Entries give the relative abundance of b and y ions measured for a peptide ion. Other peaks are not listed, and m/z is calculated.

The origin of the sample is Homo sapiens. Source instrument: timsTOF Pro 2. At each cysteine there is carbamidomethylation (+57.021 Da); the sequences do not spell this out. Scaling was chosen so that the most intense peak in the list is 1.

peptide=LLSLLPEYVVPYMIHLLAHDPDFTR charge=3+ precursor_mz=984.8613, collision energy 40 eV
227.175/0.33 [b2] 314.207/0.69 [b3] 423.235/0.44 [y3]
427.292/0.50 [b4] 540.376/0.79 [b5] 635.315/0.79 [y5]
783.398/0.73 [y13^2] 913.456/0.31 [y15^2] 962.991/0.83 [y16^2]
1012.525/0.37 [y17^2] 1071.522/0.16 [y9] 1094.056/0.17 [y18^2]
1158.578/0.87 [y19^2] 1207.104/1.00 [y20^2] 1208.161/0.69 [b21^2]
1263.646/0.20 [y21^2] 1265.674/0.44 [b22^2] 1363.704/0.34 [y23^2]

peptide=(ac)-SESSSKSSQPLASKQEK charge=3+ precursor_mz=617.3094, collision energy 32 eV
259.092/0.51 [b2] 310.174/0.66 [y5^2] 450.761/1.00 [y8^2]
532.309/0.30 [y4] 619.341/0.15 [y5] 690.378/1.00 [y6]
796.418/0.49 [y15^2] 822.348/0.49 [b8] 900.515/0.15 [y8]
950.406/0.11 [b9]

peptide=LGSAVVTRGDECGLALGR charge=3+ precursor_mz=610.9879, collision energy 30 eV
258.145/0.25 [b3] 416.262/0.25 [y4] 495.737/0.22 [y9^2]
529.346/0.11 [y5] 586.367/0.43 [y6] 602.299/0.38 [y11^2]
652.822/0.75 [y12^2] 702.357/1.00 [y13^2] 746.398/0.22 [y7]
751.891/0.57 [y14^2] 787.409/0.49 [y15^2] 800.412/0.59 [b16^2]
830.925/0.33 [y16^2] 859.436/0.41 [y17^2] 1047.489/0.22 [y10]

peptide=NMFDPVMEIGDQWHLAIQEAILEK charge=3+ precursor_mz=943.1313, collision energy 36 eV
246.091/0.72 [b2] 389.239/0.17 [y3] 393.159/0.83 [b3]
472.277/0.78 [y8^2] 508.186/1.00 [b4] 830.462/0.34 [y7]
907.405/0.45 [b15^2] 932.502/0.48 [y16^2] 943.546/0.68 [y8]
1062.543/0.37 [y18^2] 1160.604/0.83 [y20^2] 1218.117/0.15 [y21^2]
1291.652/0.75 [y22^2] 1357.172/0.40 [y23^2]